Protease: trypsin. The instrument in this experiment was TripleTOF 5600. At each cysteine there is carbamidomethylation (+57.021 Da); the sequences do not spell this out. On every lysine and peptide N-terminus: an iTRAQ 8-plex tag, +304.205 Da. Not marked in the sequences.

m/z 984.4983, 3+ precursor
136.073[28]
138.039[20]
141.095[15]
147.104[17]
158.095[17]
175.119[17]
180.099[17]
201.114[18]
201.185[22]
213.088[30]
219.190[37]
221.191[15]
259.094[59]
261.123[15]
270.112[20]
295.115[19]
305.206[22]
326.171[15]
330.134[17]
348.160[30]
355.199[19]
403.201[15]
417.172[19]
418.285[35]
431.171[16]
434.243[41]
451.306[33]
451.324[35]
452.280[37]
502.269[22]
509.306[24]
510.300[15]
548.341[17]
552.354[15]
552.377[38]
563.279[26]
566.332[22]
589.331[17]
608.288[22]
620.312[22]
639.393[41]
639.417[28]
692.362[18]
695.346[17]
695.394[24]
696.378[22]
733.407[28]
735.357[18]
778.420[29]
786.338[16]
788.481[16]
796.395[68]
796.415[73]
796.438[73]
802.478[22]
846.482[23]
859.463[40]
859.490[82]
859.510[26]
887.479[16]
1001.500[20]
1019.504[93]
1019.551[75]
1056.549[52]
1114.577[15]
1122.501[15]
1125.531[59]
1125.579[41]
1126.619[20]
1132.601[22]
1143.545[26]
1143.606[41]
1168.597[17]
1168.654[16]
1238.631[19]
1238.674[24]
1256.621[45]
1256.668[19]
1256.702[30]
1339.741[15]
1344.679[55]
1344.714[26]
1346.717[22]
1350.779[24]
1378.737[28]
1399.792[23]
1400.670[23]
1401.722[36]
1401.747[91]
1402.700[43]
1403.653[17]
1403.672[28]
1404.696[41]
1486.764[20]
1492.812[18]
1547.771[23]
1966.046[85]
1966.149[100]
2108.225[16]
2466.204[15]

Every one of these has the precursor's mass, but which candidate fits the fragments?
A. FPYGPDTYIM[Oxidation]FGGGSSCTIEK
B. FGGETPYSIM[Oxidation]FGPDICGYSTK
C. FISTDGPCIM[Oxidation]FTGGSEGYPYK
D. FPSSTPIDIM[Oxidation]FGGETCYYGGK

B, namely FGGETPYSIM[Oxidation]FGPDICGYSTK.

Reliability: firm
Ions assigned: 136.073 [Imm-Y], 326.171 [internal PDI], 348.160 [internal SIM[Oxidation]], 451.324 [y1], 452.280 [b1], 509.306 [b2], 566.332 [b3], 639.393 [y3], 796.415 [b5], 859.490 [y5], 1001.500 [y6-H2O], 1019.504 [y6], 1056.549 [b7], 1114.577 [y7-H2O], 1125.531 [b8-H2O], 1132.601 [y7], 1143.545 [b8], 1238.631 [b9-H2O], 1256.668 [b9], 1344.679 [y9], 1401.722 [y10], 1403.672 [b10], 1486.764 [b11-CH4SO]